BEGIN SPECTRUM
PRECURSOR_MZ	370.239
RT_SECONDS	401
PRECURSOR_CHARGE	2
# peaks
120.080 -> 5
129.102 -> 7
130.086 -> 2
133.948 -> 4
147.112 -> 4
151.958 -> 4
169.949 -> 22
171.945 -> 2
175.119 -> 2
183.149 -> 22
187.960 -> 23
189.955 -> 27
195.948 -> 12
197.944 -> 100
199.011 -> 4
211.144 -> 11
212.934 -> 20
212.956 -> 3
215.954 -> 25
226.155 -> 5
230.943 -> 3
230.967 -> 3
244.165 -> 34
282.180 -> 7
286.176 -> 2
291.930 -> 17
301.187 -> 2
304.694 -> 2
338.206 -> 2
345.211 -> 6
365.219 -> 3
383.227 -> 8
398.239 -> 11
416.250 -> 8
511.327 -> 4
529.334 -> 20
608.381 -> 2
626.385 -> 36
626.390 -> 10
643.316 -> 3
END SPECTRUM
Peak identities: 129.10 y(1)-H2O, 130.09 y(1)-NH3, 147.11 y(1), 183.15 a(2), 211.14 b(2), 226.16 y(2)-H2O, 244.17 y(2), 282.18 internal PLA, 286.18 internal LAT, 304.69 y(6)-H2O^2, 345.21 y(3), 383.23 internal PLAT, 398.24 y(4)-H2O, 416.25 y(4), 511.33 y(5)-H2O, 529.33 y(5), 608.38 y(6)-H2O, 626.39 y(6)
Peptide matches:
#1 LPLATPK: 99%
Modifications: none
Bonds covered: 6 of 6
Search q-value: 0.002
Precursor neutral mass: 738.463 Da

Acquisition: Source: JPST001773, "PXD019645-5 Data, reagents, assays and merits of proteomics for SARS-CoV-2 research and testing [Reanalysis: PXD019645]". Cell lysate digested and fractionated offline (about 48 fractions); fractions analysed by LC-MS/MS on an Orbitrap Fusion Lumos, processed with MaxQuant. enzyme=trypsin. The measurements were made on Orbitrap Fusion Lumos.